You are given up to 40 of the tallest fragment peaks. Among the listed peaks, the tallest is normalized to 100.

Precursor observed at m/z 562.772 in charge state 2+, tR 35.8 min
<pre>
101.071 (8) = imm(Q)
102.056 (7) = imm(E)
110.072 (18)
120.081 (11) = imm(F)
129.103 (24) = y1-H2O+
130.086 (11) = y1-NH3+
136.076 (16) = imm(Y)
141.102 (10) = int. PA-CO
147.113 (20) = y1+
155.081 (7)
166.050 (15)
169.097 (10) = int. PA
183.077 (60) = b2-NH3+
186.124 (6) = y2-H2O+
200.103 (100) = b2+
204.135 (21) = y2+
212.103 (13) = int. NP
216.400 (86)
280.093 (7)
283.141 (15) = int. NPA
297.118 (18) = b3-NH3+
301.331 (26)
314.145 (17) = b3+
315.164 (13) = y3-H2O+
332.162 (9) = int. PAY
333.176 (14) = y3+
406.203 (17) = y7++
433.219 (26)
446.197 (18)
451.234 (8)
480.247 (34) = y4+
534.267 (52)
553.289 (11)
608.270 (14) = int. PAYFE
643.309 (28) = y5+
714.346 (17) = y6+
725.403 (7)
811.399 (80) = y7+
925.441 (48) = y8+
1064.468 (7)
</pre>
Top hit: AQNPAYFEGK
Probability: 0.99
Calculated mass: 1123.5298 Da
Bond coverage: 8 of 9
Source protein: IQ motif and SEC7 domain-containing protein 2 (Iqsec2, Q5DU25)
Location: 390-399
Measured neutral mass: 1123.529 Da

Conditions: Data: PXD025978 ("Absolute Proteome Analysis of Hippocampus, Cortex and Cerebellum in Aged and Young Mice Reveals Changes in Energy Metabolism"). Source species: Mus musculus. Experimental condition: strain: C57BL/10J; extract: SDS lysate, MED FASP LysC and trypsin digest. The digest was prepared with trypsin. Fragmentation by HCD; spectra measured on Q Exactive HF.